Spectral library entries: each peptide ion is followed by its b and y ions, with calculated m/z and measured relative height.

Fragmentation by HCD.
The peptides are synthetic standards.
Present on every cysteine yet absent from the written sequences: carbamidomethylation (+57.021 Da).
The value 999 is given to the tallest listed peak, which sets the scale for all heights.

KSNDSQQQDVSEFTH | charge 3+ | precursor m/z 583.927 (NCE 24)
129.066 40 y2^2
156.077 869 y1
257.124 120 y2
330.651 80 b6^2
394.680 190 b7^2
404.193 130 y3
445.204 100 b4
458.710 260 b8^2
481.714 90 y8^2
516.223 380 b9^2
533.235 170 y4
565.757 120 b10^2
620.267 999 y5
660.295 310 b6
719.336 250 y6
788.353 230 b7
834.363 460 y7
962.421 120 y8
1031.439 170 b9

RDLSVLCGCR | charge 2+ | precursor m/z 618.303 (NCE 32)
175.119 959 y1
272.135 729 b2
385.219 140 b3
392.171 210 y3
472.251 130 b4
552.202 200 y4
571.320 579 b5
665.286 410 y5
684.404 859 b6
764.354 240 y6
844.435 420 b7
851.386 519 y7
901.456 340 b8
964.470 999 y8
1061.487 400 b9
1079.497 929 y9

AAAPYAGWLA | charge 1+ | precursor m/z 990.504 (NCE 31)
143.081 120 b2
203.139 170 y2
214.119 210 b3
311.171 150 b4
446.240 370 y4
474.235 999 b5
517.277 490 y5
545.272 539 b6
602.293 470 b7
777.393 999 y7
788.373 749 b8
848.430 180 y8
901.457 519 b9

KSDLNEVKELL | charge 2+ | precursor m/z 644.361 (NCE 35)
132.102 350 y1
216.134 150 b2
245.186 500 y2
331.161 250 b3
344.169 50 b6^2
444.245 150 b4
502.324 450 y4
522.272 650 b9^2
558.288 100 b5
578.814 325 b10^2
601.392 100 y5
687.331 400 b6
730.435 50 y6
786.399 999 b7
844.477 50 y7
914.494 250 b8
1043.537 250 b9
1072.589 75 y9
1159.620 75 y10

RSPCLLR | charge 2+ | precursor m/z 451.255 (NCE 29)
175.119 999 y1
244.140 120 b2
251.116 70 b4^2
288.203 40 y2
307.658 20 b5^2
329.689 160 y5^2
364.200 40 b6^2
373.205 10 y6^2
401.287 30 y3
501.224 270 b4
561.318 60 y4
614.308 470 b5
658.370 579 y5
727.392 539 b6
745.403 509 y6

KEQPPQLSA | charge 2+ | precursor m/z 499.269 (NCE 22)
177.087 709 y2
258.145 20 b2
290.171 180 y3
354.687 260 b6^2
386.203 749 b3
411.229 350 b7^2
418.230 10 y4
454.745 549 b8^2
483.256 80 b4
515.282 90 y5
580.309 30 b5
612.335 999 y6
708.367 639 b6
740.394 30 y7
821.452 769 b7
908.484 40 b8

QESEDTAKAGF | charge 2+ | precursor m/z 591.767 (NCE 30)
166.086 819 y1
223.108 609 y2
258.108 749 b2
294.145 250 y3
297.666 20 y6^2
345.140 120 b3
419.701 30 y8^2
422.240 879 y4
445.199 130 b8^2
463.217 200 y9^2
474.183 40 b4
480.717 30 b9^2
493.277 729 y5
509.228 160 b10^2
589.210 30 b5
594.325 849 y6
690.258 30 b6
709.352 999 y7
838.394 220 y8
889.390 30 b8
925.426 849 y9
960.427 20 b9
1017.448 20 b10
1054.469 90 y10

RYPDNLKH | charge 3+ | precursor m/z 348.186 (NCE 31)
156.077 769 y1
199.132 20 y3^2
256.153 10 y4^2
284.172 110 y2
320.172 999 b2
397.256 120 y3
511.299 30 y4
532.251 310 b4
646.294 90 b5

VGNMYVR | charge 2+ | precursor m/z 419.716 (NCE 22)
157.097 190 b2
175.119 60 y1
271.140 90 b3
341.671 140 y5^2
437.251 360 y3
568.291 290 y4
682.334 509 y5
739.356 999 y6

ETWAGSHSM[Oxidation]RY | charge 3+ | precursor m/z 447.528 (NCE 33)
182.081 180 y1
231.098 70 b2
338.182 90 y2
355.158 480 y5^2
398.674 160 y6^2
427.185 629 y7^2
462.703 999 y8^2
485.218 100 y3
555.743 170 y9^2
572.250 519 y4
606.267 20 y10^2
709.309 140 y5
796.341 50 y6
853.362 180 y7
924.399 100 y8

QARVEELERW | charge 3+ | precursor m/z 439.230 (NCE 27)
205.097 130 y1
292.661 30 b5^2
302.166 90 y4^2
357.182 30 b6^2
361.198 270 y2
455.272 20 b4
490.241 999 y3
556.296 50 b9^2
558.793 120 y8^2
584.315 40 b5
594.312 440 y9^2
603.325 709 y4
713.358 130 b6
732.367 300 y5
861.410 30 y6